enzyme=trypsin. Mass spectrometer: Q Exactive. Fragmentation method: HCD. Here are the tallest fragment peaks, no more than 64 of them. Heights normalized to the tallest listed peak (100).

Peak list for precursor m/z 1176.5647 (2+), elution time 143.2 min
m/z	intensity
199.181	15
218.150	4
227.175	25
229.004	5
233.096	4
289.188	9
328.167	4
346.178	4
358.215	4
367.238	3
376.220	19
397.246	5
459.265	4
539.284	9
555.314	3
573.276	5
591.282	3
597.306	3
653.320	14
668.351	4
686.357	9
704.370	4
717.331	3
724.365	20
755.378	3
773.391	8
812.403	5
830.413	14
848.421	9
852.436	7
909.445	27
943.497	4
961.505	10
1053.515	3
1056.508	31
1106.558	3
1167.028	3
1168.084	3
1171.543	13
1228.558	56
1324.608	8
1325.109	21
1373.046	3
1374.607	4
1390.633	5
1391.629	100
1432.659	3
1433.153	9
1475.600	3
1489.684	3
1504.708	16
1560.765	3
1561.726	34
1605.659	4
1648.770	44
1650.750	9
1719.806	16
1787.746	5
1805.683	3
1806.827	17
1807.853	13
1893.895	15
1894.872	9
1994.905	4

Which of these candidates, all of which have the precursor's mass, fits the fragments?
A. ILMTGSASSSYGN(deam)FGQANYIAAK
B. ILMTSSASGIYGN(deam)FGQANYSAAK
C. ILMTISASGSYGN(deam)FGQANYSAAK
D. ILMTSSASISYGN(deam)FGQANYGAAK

B.

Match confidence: confident, 99%
Assigned peaks: 199.181 (a2) | 218.150 (y2) | 227.175 (b2) | 233.096 (int(MT)) | 289.188 (y3) | 328.167 (int(LMT-H2O)) | 346.178 (int(LMT)) | 358.215 (b3) | 376.220 (y4) | 459.265 (b4) | 539.284 (y5) | 653.320 (y6) | 686.357 (b7-H2O) | 704.370 (b7) | 724.365 (y7) | 773.391 (b8-H2O) | 830.413 (b9-H2O) | 848.421 (b9) | 909.445 (y9) | 943.497 (b10-H2O) | 961.505 (b10) | 1056.508 (y10) | 1106.558 (b11-H2O) | 1171.543 (y11) | 1228.558 (y12) | 1374.607 (y13-NH3) | 1391.629 (y13) | 1504.708 (y14) | 1561.726 (y15) | 1648.770 (y16) | 1719.806 (y17) | 1806.827 (y18) | 1994.905 (y20)